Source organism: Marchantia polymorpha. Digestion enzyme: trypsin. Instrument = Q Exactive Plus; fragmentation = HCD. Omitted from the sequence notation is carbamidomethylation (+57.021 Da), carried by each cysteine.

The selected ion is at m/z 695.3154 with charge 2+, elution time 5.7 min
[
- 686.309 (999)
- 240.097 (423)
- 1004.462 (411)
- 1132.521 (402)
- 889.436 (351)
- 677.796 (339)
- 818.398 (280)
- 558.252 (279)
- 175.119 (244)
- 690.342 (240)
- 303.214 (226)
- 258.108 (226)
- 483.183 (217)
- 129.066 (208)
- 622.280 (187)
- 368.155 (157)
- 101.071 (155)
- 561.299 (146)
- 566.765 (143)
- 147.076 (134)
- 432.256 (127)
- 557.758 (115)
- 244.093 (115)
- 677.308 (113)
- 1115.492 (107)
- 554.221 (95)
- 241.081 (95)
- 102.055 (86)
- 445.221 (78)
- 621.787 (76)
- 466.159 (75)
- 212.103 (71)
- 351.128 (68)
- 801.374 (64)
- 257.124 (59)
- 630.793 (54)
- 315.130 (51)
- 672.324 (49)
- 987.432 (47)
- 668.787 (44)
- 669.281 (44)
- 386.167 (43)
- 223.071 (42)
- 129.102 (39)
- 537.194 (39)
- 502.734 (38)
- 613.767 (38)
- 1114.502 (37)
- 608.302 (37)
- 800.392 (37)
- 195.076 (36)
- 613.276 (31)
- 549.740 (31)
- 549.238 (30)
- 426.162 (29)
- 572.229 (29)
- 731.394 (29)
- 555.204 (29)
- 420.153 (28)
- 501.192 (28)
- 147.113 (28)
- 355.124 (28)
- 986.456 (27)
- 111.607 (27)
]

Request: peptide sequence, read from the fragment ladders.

The precursor, m/z 695.3154 with charge state 2+, has neutral mass 1388.616 Da.

Beginning at water plus a proton (19.018), read the y ions from the C-terminus:
y1 175.119: +156.101 = R
y2 303.214: +128.095 = K
y3 432.256: +129.042 = E
y4 561.299: +129.043 = E
y5 690.342: +129.043 = E
y6 818.398: +128.056 = Q
y7 889.436: +71.038 = A
y8 1004.462: +115.026 = D
y9 1132.521: +128.059 = Q
Gap between the last y ion and the whole peptide (MH+): 257.10 = possibly A + W, or C(+57.02) + P, or E + Q (order not shown)

b fragments, read from the N-terminus, starting with one proton (1.007):
b2 258.108: +257.101 = possibly A + W, or C(+57.02) + P, or E + Q (order not shown)
b3 386.167: +128.059 = Q
b4 501.192: +115.025 = D
b5 572.229: +71.037 = A

From these steps alone: (257.101 Da)QDAQEEEKR.

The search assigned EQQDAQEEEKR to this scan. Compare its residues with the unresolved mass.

- EQ: calculated 257.101, observed 257.101
Its calculated mass is 1388.617 Da, and the precursor gives 1388.616.

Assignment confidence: 99%
Fragment matches:
101.071: Imm-Q
102.055: a_1
175.119: y_1
240.097: b_2-H2O
241.081: b_2-NH3
244.093: int QD
257.124: int QQ
258.108: b_2
303.214: y_2
315.130: int QDA
368.155: b_3-H2O
386.167: b_3
432.256: y_3
445.221: y_7++
483.183: b_4-H2O
501.192: b_4
502.734: y_8++
554.221: b_5-H2O
555.204: b_5-NH3
557.758: y_9-H2O++
558.252: y_9-NH3++
561.299: y_4
566.765: y_9++
572.229: b_5
621.787: y_10-H2O++
622.280: y_10-NH3++
630.793: y_10++
672.324: y_5-H2O
686.309: p-H2O++
690.342: y_5
800.392: y_6-H2O
801.374: y_6-NH3
818.398: y_6
889.436: y_7
986.456: y_8-H2O
987.432: y_8-NH3
1004.462: y_8
1114.502: y_9-H2O
1115.492: y_9-NH3
1132.521: y_9